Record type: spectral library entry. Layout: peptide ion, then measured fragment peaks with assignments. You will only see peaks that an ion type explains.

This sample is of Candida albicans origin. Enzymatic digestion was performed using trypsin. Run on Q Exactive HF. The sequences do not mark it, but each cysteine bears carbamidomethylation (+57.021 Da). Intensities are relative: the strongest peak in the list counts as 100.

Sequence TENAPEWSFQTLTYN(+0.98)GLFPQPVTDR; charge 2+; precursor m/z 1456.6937
175.119; 15% [y1]
227.102; 13% [int PE]
231.097; 6% [b2]
345.140; 10% [b3]
391.192; 15% [y3]
398.166; 5% [b4-H2O]
413.181; 11% [int PEW]
416.175; 16% [b4]
500.213; 6% [int PEWS]
587.314; 52% [y5]
625.246; 11% [b6-NH3]
642.276; 6% [b6]
775.338; 7% [int PEWSFQ]
812.424; 100% [y7]
915.383; 7% [b8]
959.492; 38% [y8]
1129.598; 56% [y10]
1190.509; 6% [b10]
1244.623; 47% [y11]
1273.556; 6% [b11-H2O]
1404.634; 6% [b12]
1407.685; 29% [y12]
1508.732; 34% [y13]
1621.816; 16% [y14]
1622.821; 18% [y14 13C]
1722.860; 13% [y15]
1850.923; 10% [y16]
1997.993; 11% [y17]
2085.022; 11% [y18]
2086.022; 18% [y18 13C]
Confidence: confident, 99%

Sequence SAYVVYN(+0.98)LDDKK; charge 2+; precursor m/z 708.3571
129.102; 70% [y1-H2O]
131.081; 9% [a2]
136.075; 100% [immonium Y]
147.113; 12% [y1]
159.076; 9% [b2]
235.144; 26% [int YV-CO]
263.139; 17% [int YV]
275.207; 19% [y2]
322.139; 91% [b3]
390.234; 13% [y3]
393.212; 21% [a4]
403.198; 8% [b4-H2O]
421.207; 53% [b4]
520.276; 12% [b5]
547.789; 9% [y9 2+]
618.345; 33% [y5]
629.318; 16% [y10 2+]
733.370; 43% [y6]
878.424; 12% [y7-H2O]
896.432; 96% [y7]
977.490; 8% [y8-H2O]
995.501; 86% [y8]
1094.571; 37% [y9]
1257.637; 10% [y10]
Confidence: confident, 99%